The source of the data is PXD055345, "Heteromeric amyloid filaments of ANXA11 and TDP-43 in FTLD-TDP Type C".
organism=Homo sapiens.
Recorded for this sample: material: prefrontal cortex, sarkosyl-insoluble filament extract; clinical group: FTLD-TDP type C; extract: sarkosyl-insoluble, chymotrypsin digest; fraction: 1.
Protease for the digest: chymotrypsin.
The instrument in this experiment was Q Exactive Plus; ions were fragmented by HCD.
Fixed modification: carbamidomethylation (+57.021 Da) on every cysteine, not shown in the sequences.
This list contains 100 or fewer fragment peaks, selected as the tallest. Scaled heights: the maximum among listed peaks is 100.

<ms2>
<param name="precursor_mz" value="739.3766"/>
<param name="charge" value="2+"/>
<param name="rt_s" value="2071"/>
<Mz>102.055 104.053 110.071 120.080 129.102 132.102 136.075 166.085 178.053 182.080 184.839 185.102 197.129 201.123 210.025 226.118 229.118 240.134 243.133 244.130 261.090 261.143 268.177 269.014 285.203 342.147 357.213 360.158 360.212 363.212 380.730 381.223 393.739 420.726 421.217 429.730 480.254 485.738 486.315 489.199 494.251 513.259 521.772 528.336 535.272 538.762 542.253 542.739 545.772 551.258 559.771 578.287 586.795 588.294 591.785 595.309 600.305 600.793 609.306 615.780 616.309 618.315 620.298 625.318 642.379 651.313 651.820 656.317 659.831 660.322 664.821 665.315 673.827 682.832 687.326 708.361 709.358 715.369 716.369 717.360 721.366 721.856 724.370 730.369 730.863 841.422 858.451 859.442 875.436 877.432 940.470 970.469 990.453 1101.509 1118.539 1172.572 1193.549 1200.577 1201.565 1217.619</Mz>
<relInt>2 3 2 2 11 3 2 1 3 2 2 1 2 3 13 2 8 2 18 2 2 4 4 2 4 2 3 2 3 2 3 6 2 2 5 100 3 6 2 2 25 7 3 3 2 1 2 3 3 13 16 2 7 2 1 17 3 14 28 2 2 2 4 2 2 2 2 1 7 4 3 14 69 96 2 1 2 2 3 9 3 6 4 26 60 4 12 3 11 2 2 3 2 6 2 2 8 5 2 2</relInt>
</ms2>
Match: KRSRNTDEMVEL
Estimated probability: 99%
Modified residues: none
Theoretical neutral mass: 1476.7355 Da
Mass error: +2.1 ppm
Matched intensity: 62%
Backbone bonds with an ion: 8 of 11
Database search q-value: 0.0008
Protein: Heterogeneous nuclear ribonucleoprotein K (HNRNPK, P61978)
Residues: 34-45
Species: Homo sapiens
Measured neutral mass: 1476.739 Da
Marked peaks: y1 +L 132.102; y2 +E 261.143; y3 +V 360.212; y5 +EM 620.298; y10 1193.549; b2 +KR 285.203; b4 +SR 528.336; b5 +N 642.379; b7 +TD 858.451; b7^2 429.730; b8^2 +E 494.251; b9 +M 1118.539; b9^2 559.771; b10^2 +V 609.306; b11^2 +E 673.827; y2-H2O 243.133; b2-NH3 268.177; b6-H2O^2 363.212; b7-NH3 841.422; b7-H2O^2 420.726; b7-NH3^2 421.217; b8-NH3 970.469; b8-NH3^2 485.738; b9-NH3 1101.509; b9-NH3^2 551.258; b10-NH3 1200.577; b10-H2O^2 600.305; b10-NH3^2 600.793; b11-H2O^2 664.821; b11-NH3^2 665.315; p-H2O^2 730.369; p-NH3^2 730.863; internal VE-CO 201.123; internal VE 229.118; internal EM 261.090; internal EMV-H2O 342.147; internal EMV 360.158; internal EMVE 489.199; imm E 102.055; imm M 104.053